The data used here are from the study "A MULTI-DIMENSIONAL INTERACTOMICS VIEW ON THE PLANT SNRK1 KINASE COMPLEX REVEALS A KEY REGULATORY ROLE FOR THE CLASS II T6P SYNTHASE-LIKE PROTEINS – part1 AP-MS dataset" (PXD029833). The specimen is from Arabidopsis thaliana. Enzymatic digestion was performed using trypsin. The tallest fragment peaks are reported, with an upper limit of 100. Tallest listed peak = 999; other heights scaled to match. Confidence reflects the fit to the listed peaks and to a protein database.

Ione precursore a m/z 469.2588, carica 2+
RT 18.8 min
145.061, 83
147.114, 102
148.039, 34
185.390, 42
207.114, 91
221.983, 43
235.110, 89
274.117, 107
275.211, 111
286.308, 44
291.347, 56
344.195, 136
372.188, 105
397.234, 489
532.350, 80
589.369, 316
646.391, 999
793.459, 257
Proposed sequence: GSFGGSGLKK
How sure: 99%
Elemental formula: C41H68N12O13
Calculated monoisotopic mass: 936.5029 Da
Share of listed intensity explained: 86%
Order not shown by the fragments: G1-S2, S6-L8
Ion assignments:
m/z 646.391: y(7)
m/z 397.234: y(8)++
m/z 589.369: y(6)
m/z 793.459: y(8)
m/z 275.211: y(2)
m/z 274.117: b(3)-H2O
m/z 147.114: y(1)
m/z 207.114: int SF-CO
m/z 235.110: int SF
m/z 145.061: b(2)
m/z 532.350: y(5)